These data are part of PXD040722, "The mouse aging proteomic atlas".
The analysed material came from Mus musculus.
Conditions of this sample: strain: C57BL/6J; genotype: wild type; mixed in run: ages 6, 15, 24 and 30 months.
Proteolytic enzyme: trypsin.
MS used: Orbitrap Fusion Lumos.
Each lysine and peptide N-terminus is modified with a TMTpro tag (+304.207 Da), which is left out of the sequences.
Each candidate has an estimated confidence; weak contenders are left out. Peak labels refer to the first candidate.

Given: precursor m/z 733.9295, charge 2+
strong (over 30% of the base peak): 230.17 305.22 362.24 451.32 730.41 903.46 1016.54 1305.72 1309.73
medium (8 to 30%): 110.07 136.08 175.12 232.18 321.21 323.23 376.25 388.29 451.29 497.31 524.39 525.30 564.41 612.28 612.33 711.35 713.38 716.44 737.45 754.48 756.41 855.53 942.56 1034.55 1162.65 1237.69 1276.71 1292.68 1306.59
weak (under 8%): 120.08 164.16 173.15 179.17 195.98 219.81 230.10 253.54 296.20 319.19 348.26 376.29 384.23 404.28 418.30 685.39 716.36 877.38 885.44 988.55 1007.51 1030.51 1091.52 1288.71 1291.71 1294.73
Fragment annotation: y(1) +K = 451.32, y(2) +L = 564.41, y(3) +W(kyn) = 754.48, y(4) +T = 855.53, y(5) +S = 942.56, b(1) +G = 362.24, b(2) +Y = 525.30, b(3) +S = 612.33, b(4) +T = 713.38, b(5) +W(kyn) = 903.46, b(6) +L = 1016.54, y(3)-NH3 = 737.45, b(5)-H2O = 885.44, a(2) = 497.31, a(4) = 685.39, a(6) = 988.55, Imm-Y = 136.08, whole tag = 305.22
Match: GYSTW(kyn)LK, high, 90%
Molecular formula: C56[13C]14H109N11[15N]4O18 | Calculated mass: 1465.8426 Da | Mass error: +1.3 ppm | Matched intensity: 44% | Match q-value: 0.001 | Protein: Radixin (Rdx, P26043) | Location: 54-60 | Observed mass: 1465.844 Da | Order not fixed by the main ion series: none